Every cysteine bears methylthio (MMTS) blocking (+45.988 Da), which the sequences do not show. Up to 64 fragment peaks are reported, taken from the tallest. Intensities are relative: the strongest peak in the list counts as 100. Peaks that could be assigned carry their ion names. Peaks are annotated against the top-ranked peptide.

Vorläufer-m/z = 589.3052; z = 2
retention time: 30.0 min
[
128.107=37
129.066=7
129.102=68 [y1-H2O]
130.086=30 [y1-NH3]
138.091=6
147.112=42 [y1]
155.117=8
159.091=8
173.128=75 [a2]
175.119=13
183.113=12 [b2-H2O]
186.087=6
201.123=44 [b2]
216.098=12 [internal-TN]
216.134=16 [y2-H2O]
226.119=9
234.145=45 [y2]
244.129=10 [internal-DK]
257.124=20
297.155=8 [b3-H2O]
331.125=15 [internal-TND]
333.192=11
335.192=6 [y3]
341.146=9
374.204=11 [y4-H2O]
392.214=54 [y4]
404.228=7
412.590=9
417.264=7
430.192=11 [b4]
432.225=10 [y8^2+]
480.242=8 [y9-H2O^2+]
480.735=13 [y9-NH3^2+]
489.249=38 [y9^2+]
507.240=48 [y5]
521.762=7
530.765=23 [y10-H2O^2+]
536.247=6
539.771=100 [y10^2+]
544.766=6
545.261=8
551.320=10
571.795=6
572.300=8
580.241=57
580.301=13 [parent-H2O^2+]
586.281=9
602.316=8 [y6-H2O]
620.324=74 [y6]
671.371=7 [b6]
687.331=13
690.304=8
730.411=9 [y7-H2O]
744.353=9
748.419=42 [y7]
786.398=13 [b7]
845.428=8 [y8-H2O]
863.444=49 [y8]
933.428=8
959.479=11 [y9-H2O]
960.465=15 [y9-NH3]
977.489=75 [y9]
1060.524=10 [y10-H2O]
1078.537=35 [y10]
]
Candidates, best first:
1. VTNDKLDGTSK (very strong)
Modifications: none
Chemical formula: C48H84N14O20
Error: -2.4 ppm
Source protein: 60S ribosomal protein L27 (AXG93_2278s1100, A0A176WHH2)
Protein positions: 95-105
Peptide ends: one end was not made by the enzyme
Order taken from the database: none

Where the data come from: The biological material was derived from Marchantia polymorpha. Proteins were proteolysed with trypsin. Data were collected with HCD fragmentation on Orbitrap Exploris 480.